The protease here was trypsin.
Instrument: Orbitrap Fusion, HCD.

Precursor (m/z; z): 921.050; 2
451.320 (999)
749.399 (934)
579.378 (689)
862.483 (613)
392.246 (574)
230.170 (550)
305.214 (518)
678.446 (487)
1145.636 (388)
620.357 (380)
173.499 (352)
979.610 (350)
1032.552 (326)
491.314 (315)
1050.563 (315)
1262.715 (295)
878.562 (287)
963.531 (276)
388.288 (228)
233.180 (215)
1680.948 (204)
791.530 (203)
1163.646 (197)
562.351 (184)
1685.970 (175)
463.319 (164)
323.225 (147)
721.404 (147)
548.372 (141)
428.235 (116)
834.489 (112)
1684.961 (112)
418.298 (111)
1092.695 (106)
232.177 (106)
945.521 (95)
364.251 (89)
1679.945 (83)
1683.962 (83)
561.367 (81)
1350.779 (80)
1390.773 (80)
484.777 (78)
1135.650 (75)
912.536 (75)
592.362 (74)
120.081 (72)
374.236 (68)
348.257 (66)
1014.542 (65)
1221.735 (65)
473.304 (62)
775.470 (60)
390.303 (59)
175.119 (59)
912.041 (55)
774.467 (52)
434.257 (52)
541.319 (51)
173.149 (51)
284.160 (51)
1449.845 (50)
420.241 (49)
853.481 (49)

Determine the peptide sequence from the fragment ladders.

Neutral precursor mass: 1840.085 Da, from m/z 921.050 at charge 2+.

y-ion ladder, read starting at the C-terminus, from H2O plus a proton (19.018):
y1 451.320: +432.302 = K(+304.21)
y2 579.378: +128.058 = Q
y3 678.446: +99.068 = V
y4 791.530: +113.084 = L/I
y5 878.562: +87.032 = S
y6 979.610: +101.048 = T
y7 1092.695: +113.085 = L/I
y8 1221.735: +129.040 = E
y9 1350.779: +129.044 = E
y10 1449.845: +99.066 = V
From: last y ion; to: whole peptide (MH+); difference: 391.25 = S with the terminal +304.21

b series (read from the N-terminus; start 1.007, a proton):
b1 392.246: +391.239 = S with the terminal +304.21
b2 491.314: +99.068 = V
b3 620.357: +129.043 = E
b4 749.399: +129.042 = E
b5 862.483: +113.084 = L/I
b6 963.531: +101.048 = T
b7 1050.563: +87.032 = S
b8 1163.646: +113.083 = L/I
b9 1262.715: +99.069 = V
b10 1390.773: +128.058 = Q
Delta mass, final b ion to full peptide (MH+ minus water): 432.31 = K(+304.21)

The matching peptide is (tmtpro)-SVEEITSLVQK(tmtpro); 1840.080 Da is its calculated mass. The mass differences alone cannot distinguish L from I.

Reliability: 99%
What each peak is:
- 305.214: intact tag
- 364.251: a1+
- 392.246: b1+
- 451.320: y1+
- 463.319: a2+
- 473.304: b2-H2O+
- 491.314: b2+
- 561.367: y2-H2O+
- 562.351: y2-NH3+
- 579.378: y2+
- 592.362: a3+
- 620.357: b3+
- 678.446: y3+
- 721.404: a4+
- 749.399: b4+
- 791.530: y4+
- 834.489: a5+
- 862.483: b5+
- 878.562: y5+
- 912.041: prec-H2O++
- 912.536: prec-NH3++
- 945.521: b6-H2O+
- 963.531: b6+
- 979.610: y6+
- 1032.552: b7-H2O+
- 1050.563: b7+
- 1092.695: y7+
- 1135.650: a8+
- 1145.636: b8-H2O+
- 1163.646: b8+
- 1221.735: y8+
- 1262.715: b9+
- 1350.779: y9+
- 1390.773: b10+
- 1449.845: y10+